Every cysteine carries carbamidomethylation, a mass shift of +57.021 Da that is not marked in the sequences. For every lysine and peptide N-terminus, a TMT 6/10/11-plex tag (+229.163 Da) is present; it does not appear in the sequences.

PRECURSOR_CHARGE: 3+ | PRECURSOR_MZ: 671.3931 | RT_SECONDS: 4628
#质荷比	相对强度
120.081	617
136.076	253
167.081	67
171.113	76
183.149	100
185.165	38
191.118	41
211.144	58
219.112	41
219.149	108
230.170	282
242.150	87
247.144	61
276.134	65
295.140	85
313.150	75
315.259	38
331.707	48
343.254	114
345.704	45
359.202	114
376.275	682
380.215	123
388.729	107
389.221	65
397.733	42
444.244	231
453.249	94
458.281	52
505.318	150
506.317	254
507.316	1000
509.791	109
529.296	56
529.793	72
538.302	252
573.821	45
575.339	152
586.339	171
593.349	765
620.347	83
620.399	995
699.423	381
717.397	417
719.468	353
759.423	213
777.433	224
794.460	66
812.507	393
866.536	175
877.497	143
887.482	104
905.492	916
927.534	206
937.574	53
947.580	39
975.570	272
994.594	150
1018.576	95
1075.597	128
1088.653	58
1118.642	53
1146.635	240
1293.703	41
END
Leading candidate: LYSPSQIGAFVLMK
Confidence: very strong, 99%
Competing matches: nothing close
Mods: only the fixed ones; Molecular formula: C89[13C]8H156N18[15N]2O23S; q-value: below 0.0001; Protein: Stress-70 protein, mitochondrial (Hspa9, P38647); Position in protein: 160-173; Organism: Mus musculus; Order taken from the database: P4-S5
Labelled peaks: 120.081 Imm-F, 136.076 Imm-Y, 171.113 internal IG, 191.118 internal AF-28, 219.112 internal AF, 219.149 internal FV-28, 230.170 intact tag, 242.150 internal QI, 247.144 internal FV, 276.134 internal GAF, 295.140 internal PSQ-18, 313.150 internal PSQ, 315.259 a1, 343.254 b1, 376.275 y1, 389.221 internal IGAF, 506.317 b2, 507.316 y2, 575.339 b3-18, 593.349 b3, 620.399 y3, 719.468 y4, 759.423 b5-18, 777.433 b5, 866.536 y5, 877.497 a6, 887.482 b6-18, 905.492 b6, 937.574 y6, 994.594 y7, 1018.576 b7, 1075.597 b8, 1118.642 a9, 1146.635 b9, 1293.703 b10

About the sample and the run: The origin of the sample is Mus musculus. Sample details: strain: C57BL/6N; sex: male and female mixed in TMT set. Digest: trypsin. Note that the data were acquired on Orbitrap Exploris 240 with HCD fragmentation.